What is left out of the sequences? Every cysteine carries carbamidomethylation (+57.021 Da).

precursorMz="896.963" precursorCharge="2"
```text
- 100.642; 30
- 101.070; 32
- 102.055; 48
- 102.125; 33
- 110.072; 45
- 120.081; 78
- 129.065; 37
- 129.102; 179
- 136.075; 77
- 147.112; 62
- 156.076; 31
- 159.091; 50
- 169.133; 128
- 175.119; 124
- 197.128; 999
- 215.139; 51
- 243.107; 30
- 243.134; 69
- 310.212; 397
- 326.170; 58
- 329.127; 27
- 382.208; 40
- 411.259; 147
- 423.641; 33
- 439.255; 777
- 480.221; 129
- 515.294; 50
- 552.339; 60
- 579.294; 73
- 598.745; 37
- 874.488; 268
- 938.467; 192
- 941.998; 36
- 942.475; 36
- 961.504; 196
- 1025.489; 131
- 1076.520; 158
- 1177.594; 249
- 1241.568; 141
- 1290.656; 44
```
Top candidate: (+26)-IGIELTDSPYVVASM(ox)R
Match confidence: good, 90%
Mods: an acetaldehyde adduct on the N-terminus and oxidation on M15
Theoretical neutral mass: 1791.9077 Da
Cleavages seen: 8 of 15
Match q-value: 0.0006
From protein: Phosphoenolpyruvate carboxykinase, cytosolic [GTP] (PCK1, P35558)
Protein's organism: Homo sapiens
Stretches of unproven order: I1-G2, T6-S8, P9-V11, A13-M15
Marked peaks:
m/z 175.12: y1+
m/z 480.22: y4+
m/z 579.29: y5+
m/z 938.47: y8+
m/z 1241.57: y11+
m/z 197.13: b2+
m/z 310.21: b3+
m/z 439.26: b4+
m/z 552.34: b5+
m/z 515.29: y5-CH4SO+
m/z 961.50: y9-CH4SO+
m/z 169.13: a2+
m/z 411.26: a4+
m/z 215.14: internal LT
m/z 243.13: internal IE
m/z 102.06: immonium E
m/z 136.08: immonium Y

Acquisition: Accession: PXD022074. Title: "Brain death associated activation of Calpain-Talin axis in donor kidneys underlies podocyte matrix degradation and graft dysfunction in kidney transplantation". Sample organism: Homo sapiens. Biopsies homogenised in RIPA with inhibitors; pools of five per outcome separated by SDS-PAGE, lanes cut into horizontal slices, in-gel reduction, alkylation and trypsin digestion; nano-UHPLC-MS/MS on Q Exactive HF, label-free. Conditions of this sample: run type: fraction series; material: kidney cortex biopsy, pooled; fraction: gel slice 11. The digestion used trypsin. The experiment used Q Exactive HF as its mass spectrometer.